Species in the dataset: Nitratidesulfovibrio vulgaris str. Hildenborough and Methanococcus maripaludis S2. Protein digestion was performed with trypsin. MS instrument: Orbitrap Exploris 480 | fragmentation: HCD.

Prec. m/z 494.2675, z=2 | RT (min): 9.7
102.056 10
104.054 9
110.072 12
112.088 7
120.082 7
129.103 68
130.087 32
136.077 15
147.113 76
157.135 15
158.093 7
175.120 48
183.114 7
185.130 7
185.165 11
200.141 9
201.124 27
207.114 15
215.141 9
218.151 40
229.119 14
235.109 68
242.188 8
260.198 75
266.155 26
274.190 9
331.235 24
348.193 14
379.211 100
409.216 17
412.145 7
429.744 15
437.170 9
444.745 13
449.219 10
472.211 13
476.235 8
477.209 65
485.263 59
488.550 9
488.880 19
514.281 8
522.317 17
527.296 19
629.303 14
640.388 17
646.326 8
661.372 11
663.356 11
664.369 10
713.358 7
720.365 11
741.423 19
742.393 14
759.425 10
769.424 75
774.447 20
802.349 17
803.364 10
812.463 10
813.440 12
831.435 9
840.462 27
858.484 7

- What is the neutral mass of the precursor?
  The m/z less the proton mass (1.00728), all multiplied by 2, is 986.520 Da.

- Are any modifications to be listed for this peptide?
  No, nothing to report.

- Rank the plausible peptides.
  EVLDEARR
Probability: 0.98
Close rivals: none found

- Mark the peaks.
  m/z 175.120: y_1 +R
m/z 266.155: y_4++ +EAR
m/z 646.326: y_5 +D
m/z 759.425: y_6 +L
m/z 858.484: y_7 +V
m/z 429.744: y_7++
m/z 229.119: b_2 +EV
m/z 158.093: y_1-NH3
m/z 514.281: y_4-NH3
m/z 629.303: y_5-NH3
m/z 742.393: y_6-NH3
m/z 102.056: a_1
m/z 201.124: a_2
m/z 485.263: parent-H2O++
m/z 112.088: immonium R-NH3

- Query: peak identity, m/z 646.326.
  That peak, m/z 646.326, is y_5: the last 5 residues (DEARR), charge 1+.

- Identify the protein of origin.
  Flagellar assembly protein FliH (DVU_0311, Q72FA3, Nitratidesulfovibrio vulgaris), residues 59 to 66.

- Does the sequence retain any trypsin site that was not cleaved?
  1, located after R7.

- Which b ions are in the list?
  b2.